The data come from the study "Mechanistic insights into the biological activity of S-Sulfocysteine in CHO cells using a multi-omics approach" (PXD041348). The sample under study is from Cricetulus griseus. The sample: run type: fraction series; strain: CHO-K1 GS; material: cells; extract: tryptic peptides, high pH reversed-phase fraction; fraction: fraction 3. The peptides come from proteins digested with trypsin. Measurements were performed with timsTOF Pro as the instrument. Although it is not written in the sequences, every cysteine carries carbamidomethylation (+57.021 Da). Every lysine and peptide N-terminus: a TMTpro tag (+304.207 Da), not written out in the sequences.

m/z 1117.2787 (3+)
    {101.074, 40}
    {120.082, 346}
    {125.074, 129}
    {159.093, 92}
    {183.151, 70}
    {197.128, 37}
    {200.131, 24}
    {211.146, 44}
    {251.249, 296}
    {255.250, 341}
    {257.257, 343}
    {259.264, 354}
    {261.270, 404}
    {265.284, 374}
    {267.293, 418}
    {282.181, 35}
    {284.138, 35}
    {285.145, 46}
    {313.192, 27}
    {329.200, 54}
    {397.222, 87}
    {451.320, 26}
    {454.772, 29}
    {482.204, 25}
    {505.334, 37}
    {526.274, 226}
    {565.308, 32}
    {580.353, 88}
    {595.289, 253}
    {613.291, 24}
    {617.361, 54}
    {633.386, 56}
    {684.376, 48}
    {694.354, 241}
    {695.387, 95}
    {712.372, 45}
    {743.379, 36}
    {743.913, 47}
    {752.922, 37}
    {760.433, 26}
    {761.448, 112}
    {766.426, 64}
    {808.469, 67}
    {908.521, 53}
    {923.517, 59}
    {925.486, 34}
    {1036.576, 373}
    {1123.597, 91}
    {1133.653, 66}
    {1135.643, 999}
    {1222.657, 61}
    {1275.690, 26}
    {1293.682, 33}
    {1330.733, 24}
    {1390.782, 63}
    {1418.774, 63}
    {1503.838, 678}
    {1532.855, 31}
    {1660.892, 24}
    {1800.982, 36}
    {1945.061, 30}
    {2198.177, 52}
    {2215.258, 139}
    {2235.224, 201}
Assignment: TVGAQFQVPWLESVPIAVSNNIDEK [95%]
Mods: only the fixed ones | Molecular formula: C140[13C]14H243N33[15N]4O45 | Intensity explained: 46% | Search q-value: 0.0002 | Observed mass: 3348.814 Da | Stretches of unproven order: T1-V2, G3-A4, P9-W10, L11-E12, S13-V14, P15-I16, S19-N21
Peak identities: [(1135.643, "b(8)"), (1503.838, "y(11)"), (1036.576, "b(7)"), (120.082, "imm. F"), (761.448, "b(5)"), (695.387, "y(3)"), (159.093, "imm. W"), (1123.597, "y(7)"), (580.353, "y(2)"), (397.222, "int PWL"), (183.151, "int PI-CO"), (808.469, "y(4)"), (1390.782, "a(10)"), (1418.774, "b(10)"), (1222.657, "y(8)"), (633.386, "b(4)"), (908.521, "b(6)"), (2198.177, "y(17)-NH3"), (743.913, "y(11)-NH3(2+)"), (211.146, "int PI"), (197.128, "int VP"), (505.334, "b(2)"), (1800.982, "y(14)-H2O"), (284.138, "int PW"), (282.181, "int PIA"), (1293.682, "y(9)"), (1275.690, "y(9)-H2O"), (451.320, "y(1)"), (1660.892, "b(12)")]